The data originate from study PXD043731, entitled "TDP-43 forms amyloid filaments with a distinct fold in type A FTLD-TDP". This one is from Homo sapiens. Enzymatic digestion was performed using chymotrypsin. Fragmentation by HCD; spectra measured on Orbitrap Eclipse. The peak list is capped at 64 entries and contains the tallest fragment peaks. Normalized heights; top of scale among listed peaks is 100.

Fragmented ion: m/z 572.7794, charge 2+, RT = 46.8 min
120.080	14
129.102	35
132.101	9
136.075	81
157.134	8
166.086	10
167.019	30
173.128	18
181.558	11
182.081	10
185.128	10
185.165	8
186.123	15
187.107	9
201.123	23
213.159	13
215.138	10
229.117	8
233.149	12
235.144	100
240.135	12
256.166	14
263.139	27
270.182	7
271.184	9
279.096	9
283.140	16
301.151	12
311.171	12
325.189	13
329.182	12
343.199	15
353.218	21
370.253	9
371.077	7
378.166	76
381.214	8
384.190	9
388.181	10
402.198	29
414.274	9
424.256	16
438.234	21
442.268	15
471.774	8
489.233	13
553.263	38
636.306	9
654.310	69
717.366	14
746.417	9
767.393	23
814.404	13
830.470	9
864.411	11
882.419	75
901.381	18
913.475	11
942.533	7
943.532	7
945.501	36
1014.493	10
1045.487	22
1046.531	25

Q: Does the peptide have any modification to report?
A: Reportable modification: yes; deamidation on N6.

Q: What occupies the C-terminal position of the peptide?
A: Phenylalanine, i.e. F.

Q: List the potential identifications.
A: VYDITN[Deamidated]GKSF
ID confidence: 99%
Close rivals: none close

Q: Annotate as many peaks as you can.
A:
120.080,imm(F)
136.075,imm(Y)
166.086,y1
186.123,GK internal
201.123,DI-CO internal
215.138,IT internal
229.117,DI internal
235.144,a2
263.139,b2
279.096,YD internal
301.151,N[Deamidated]GK internal
378.166,b3
381.214,y3
388.181,N[Deamidated]GKS internal
402.198,TN[Deamidated]GK internal
438.234,y4
553.263,y5
654.310,y6
767.393,y7
864.411,y8-H2O
882.419,y8
1045.487,y9